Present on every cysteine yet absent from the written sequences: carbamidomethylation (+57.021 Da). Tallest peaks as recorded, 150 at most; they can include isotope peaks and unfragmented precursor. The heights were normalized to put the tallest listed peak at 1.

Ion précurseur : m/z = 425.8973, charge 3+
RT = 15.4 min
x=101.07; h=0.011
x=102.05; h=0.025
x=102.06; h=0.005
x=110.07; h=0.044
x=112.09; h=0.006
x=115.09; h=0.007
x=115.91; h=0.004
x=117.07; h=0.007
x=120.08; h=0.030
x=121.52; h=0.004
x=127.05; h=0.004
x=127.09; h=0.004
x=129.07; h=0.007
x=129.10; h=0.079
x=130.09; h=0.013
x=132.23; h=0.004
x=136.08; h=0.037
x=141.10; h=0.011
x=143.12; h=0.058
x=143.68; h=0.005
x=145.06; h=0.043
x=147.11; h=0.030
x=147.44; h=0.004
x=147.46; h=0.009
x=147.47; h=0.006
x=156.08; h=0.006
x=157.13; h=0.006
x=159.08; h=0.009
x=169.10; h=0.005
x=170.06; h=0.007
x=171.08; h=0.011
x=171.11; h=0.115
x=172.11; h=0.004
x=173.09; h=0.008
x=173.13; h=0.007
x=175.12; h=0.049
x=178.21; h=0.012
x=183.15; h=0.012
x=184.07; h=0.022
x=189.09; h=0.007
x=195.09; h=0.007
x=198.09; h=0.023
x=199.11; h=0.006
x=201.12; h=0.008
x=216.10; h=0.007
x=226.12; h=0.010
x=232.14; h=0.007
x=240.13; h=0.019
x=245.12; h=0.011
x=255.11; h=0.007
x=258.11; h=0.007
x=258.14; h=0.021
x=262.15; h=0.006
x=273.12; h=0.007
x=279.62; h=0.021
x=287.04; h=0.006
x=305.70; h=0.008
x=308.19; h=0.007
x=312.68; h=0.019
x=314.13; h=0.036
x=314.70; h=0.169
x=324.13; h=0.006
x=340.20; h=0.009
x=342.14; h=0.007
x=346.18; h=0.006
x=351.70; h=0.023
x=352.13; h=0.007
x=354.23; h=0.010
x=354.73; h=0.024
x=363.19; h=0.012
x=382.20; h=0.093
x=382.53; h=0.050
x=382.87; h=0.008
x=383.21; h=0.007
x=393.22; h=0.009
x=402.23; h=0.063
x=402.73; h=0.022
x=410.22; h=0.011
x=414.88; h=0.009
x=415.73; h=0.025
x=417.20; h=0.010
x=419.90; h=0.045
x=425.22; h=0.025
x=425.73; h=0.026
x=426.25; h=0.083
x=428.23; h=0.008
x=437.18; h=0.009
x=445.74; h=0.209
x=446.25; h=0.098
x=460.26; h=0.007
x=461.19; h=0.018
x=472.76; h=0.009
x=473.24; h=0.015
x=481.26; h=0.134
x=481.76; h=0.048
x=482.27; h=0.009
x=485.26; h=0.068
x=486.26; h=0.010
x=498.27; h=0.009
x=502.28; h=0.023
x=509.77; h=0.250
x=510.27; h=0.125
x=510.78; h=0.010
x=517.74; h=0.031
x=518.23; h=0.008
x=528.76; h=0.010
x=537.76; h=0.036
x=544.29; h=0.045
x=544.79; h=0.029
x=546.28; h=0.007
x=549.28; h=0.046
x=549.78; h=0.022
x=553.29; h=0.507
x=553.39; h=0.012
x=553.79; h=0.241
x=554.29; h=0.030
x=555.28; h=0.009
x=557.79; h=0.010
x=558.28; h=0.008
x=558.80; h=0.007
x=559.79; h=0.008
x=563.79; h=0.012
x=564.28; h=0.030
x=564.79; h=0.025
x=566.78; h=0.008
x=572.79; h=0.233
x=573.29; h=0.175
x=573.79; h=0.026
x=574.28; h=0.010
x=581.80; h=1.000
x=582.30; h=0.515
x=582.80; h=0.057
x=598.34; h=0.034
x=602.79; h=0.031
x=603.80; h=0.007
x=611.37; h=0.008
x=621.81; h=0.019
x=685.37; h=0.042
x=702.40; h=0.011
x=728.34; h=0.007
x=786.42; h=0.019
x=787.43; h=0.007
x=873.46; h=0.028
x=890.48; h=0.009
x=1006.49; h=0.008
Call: LGSGASTSLGGRGR
Match confidence: 0.99
Modifications: none
Formula: C50H90N20O19
Precursor error: +0.8 ppm
Explained intensity: 75%
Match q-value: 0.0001
Observed mass: 1274.670 Da
Order taken from the database: G10-R12
Fragment assignments: 175.12 -> y1+, 232.14 -> y2+, 502.28 -> y5+, 308.19 -> y6++, 702.40 -> y7+, 351.70 -> y7++, 402.23 -> y8++, 890.48 -> y9+, 445.74 -> y9++, 481.26 -> y10++, 509.77 -> y11++, 553.29 -> y12++, 581.80 -> y13++, 171.11 -> b2+, 258.14 -> b3+, 574.28 -> b7+, 428.23 -> y4-NH3+, 485.26 -> y5-NH3+, 598.34 -> y6-NH3+, 685.37 -> y7-NH3+, 786.42 -> y8-NH3+, 393.22 -> y8-H2O++, 873.46 -> y9-NH3+, 544.29 -> y12-H2O++, 572.79 -> y13-H2O++, 240.13 -> b3-H2O+, 143.12 -> a2+, 419.90 -> parent-H2O+++, 101.07 -> GA-CO internal, 117.07 -> GS-CO internal, 127.05 -> GS-H2O internal, 129.07 -> GA internal, 145.06 -> GS internal, 159.08 -> AS internal, 171.08 -> ST-H2O internal, 173.13 -> SL-CO internal, 189.09 -> ST internal, 198.09 -> SGA-H2O internal, 201.12 -> SL internal, 216.10 -> SGA internal, 273.12 -> GSGA internal, 112.09 -> imm. R-NH3, 172.11 -> b2+ isotope, 402.73 -> y8++ isotope, 446.25 -> y9++ isotope, 481.76 -> y10++ isotope, 482.27 -> y10++ 2nd isotope, 486.26 -> y5-NH3+ isotope, 510.27 -> y11++ isotope, 510.78 -> y11++ 2nd isotope, 544.79 -> y12-H2O++ isotope, 553.79 -> y12++ isotope, 554.29 -> y12++ 2nd isotope, 573.29 -> y13-H2O++ isotope, 573.79 -> y13-H2O++ 2nd isotope, 582.30 -> y13++ isotope, 582.80 -> y13++ 2nd isotope, 787.43 -> y8-NH3+ isotope

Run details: Acquisition details: instrument Orbitrap Fusion ETD, fragmentation HCD. The peptides are synthetic standards.